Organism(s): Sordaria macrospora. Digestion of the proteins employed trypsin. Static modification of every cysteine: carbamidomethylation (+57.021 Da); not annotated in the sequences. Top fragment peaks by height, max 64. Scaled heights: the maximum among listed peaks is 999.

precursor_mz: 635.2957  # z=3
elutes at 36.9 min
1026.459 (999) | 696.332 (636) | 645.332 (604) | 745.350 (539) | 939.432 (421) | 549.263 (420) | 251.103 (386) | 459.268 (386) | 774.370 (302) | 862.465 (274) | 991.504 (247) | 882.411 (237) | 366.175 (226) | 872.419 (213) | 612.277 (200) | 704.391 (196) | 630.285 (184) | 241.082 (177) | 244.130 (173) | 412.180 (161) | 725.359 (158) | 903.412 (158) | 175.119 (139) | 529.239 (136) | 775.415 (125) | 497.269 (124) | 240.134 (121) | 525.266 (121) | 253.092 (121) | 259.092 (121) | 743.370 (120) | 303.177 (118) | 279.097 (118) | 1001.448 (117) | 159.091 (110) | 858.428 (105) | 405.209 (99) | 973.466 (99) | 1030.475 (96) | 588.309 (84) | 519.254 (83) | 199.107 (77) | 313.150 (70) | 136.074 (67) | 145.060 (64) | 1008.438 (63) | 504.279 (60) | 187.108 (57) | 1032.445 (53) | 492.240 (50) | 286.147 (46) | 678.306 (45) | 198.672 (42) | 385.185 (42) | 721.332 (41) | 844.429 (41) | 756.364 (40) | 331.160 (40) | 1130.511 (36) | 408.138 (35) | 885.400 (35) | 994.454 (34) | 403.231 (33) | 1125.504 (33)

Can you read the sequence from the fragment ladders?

Converting the precursor at m/z 635.2957 (3+) to neutral mass gives 1902.865 Da.

y ladder as read from the C-terminus, with water plus a proton (19.018) as the base:
y1 175.119: +156.101 = R
y2 303.177: +128.058 = Q
y 459.268: +156.091 = a gap, perhaps R, or G + V
y 588.309: +129.041 = E
y 645.332: +57.023 = G
y 774.370: +129.038 = E
y 903.412: +129.042 = E
y 1032.445: +129.033 = E
MH+ minus the last y ion: 871.43 = a stretch of undetermined residues

b ladder from the N-terminus, baseline proton = 1.007:
b2 253.092: +252.085 = a gap, perhaps D + H
b3 366.175: +113.083 = L/I
b4 529.239: +163.064 = Y
b5 630.285: +101.046 = T
b6 743.370: +113.085 = L/I
b7 872.419: +129.049 = E
b8 1001.448: +129.029 = E

Reading, N- to C-terminus: <252.085>LYTLEEEEGE<156.091>QR (unresolved stretches are given as masses). L = Leu or Ile.

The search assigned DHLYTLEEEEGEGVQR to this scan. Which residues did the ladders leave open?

252.085 = DH (calculated 252.086)
156.091 = GV (calculated 156.090)
Whole peptide: calculated 1902.860 Da, measured 1902.865.

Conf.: very high
Interpreted peaks: 175.12 -> y1, 303.18 -> y2, 459.27 -> y4, 588.31 -> y5, 645.33 -> y6, 774.37 -> y7, 903.41 -> y8, 1032.45 -> y9, 253.09 -> b2, 366.18 -> b3, 529.24 -> b4, 630.29 -> b5, 743.37 -> b6, 872.42 -> b7, 1001.45 -> b8, 1130.51 -> b9, 286.15 -> y2-NH3, 756.36 -> y7-H2O, 885.40 -> y8-H2O, 612.28 -> b5-H2O, 725.36 -> b6-H2O, 973.47 -> a8, 136.07 -> immonium Y
Likely co-fragmented peptide: SGVSGWFGSGNSK, charge 2, m/z 635.30; its peaks: 145.06 -> b2, 244.13 -> b3, 331.16 -> b4, 405.21 -> y4, 492.24 -> y5, 549.26 -> y6, 696.33 -> y7, 721.33 -> b7, 882.41 -> y8, 939.43 -> y9, 1026.46 -> y10